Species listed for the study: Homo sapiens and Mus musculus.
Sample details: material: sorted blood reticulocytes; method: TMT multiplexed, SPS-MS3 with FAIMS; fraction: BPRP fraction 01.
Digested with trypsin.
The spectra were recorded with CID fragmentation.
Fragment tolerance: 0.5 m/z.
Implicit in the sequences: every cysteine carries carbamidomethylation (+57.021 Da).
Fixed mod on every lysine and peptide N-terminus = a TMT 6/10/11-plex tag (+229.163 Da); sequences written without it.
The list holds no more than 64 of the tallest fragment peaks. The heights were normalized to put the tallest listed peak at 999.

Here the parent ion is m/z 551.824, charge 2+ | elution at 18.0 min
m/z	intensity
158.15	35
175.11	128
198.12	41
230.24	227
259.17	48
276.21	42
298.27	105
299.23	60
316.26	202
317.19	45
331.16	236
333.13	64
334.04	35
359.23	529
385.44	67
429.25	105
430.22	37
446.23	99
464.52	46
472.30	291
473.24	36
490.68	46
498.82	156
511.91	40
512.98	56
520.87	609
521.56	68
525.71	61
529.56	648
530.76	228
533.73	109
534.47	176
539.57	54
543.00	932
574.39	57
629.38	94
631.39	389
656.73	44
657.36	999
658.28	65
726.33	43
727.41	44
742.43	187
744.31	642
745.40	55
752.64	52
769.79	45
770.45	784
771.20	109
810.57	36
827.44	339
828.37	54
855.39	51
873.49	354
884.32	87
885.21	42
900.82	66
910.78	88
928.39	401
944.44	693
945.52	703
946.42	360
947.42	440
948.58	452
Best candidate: ELGQIGTR (prob. 0.99)
Formula: C44[13C]4H84N13[15N]O15 | Theoretical neutral mass: 1101.6345 Da | Intensity explained: 52% | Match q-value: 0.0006 | Protein: Lipid droplet-regulating VLDL assembly factor AUP1 (Aup1, P70295) | Measured neutral mass: 1101.633 Da | Residues the ladder does not order: none
Labelled peaks: 158.15 is y1-NH3, 175.11 is y1, 259.17 is y2-NH3, 276.21 is y2, 316.26 is y6 2+, 331.16 is a1, 333.13 is y3, 359.23 is b1, 429.25 is y4-NH3, 430.22 is y4-NH3 13C, 446.23 is y4, 472.30 is b2, 473.24 is b2 13C, 543.00 is p-H2O 2+, 574.39 is y5, 629.38 is a4, 631.39 is y6, 657.36 is b4, 658.28 is b4 13C, 726.33 is y7-H2O, 727.41 is y7-NH3, 742.43 is a5, 744.31 is y7, 745.40 is y7 13C, 770.45 is b5, 810.57 is b6-NH3, 827.44 is b6, 828.37 is b6 13C, 928.39 is b7